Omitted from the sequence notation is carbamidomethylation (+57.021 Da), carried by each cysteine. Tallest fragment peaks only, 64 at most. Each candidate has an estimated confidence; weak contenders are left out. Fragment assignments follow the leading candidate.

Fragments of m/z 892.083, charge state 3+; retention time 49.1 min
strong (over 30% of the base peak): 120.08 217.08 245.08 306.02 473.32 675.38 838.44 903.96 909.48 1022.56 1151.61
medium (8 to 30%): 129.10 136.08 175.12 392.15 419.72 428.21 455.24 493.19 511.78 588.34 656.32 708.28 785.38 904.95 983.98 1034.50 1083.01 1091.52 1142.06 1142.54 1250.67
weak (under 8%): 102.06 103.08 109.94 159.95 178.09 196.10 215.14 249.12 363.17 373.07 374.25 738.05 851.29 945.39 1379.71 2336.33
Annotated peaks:
245.08,b2
909.48,y8
838.44,y7
675.38,y6
120.08,F immonium
473.32,y4
903.96,y16++
1022.56,y9
1151.61,y10
217.08,a2
983.98,y17++
175.12,y1
1091.52,y19++
392.15,b3
455.24,y8++
588.34,y5
1250.67,y11
1034.50,y18++
708.28,b6
656.32,int. PSDKEV
428.21,int. PSDK
1142.06,y20++
493.19,b4
419.72,y7++
1083.01,y19-NH3++
136.08,Y immonium
511.78,y9++
851.29,b7-NH3
1379.71,y12
374.25,y3
249.12,int. FT
102.06,E immonium
Candidates, best first:
1) DEFTNTCPSDKEVEIAYSDVAKR (prob. 99%)
Modifications: only the fixed ones | Elemental formula: C113H176N30O43S | Calculated monoisotopic mass: 2673.2228 Da | Matched intensity: 86% | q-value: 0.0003 | Protein's organism: Homo sapiens | Observed mass: 2673.227 Da | Stretches of unproven order: D1-E2, P8-K11, A21-K22

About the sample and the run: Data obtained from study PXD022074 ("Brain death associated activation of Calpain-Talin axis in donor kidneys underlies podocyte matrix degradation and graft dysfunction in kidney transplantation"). Organism(s): Homo sapiens. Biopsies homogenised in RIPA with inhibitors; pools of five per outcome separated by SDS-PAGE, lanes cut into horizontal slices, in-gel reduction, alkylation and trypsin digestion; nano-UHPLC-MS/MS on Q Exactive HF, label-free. Recorded for this sample: run type: fraction series; material: kidney cortex biopsy, pooled; fraction: gel slice 18. Peptides were generated by digestion with trypsin. Measurements were performed with Q Exactive HF as the instrument.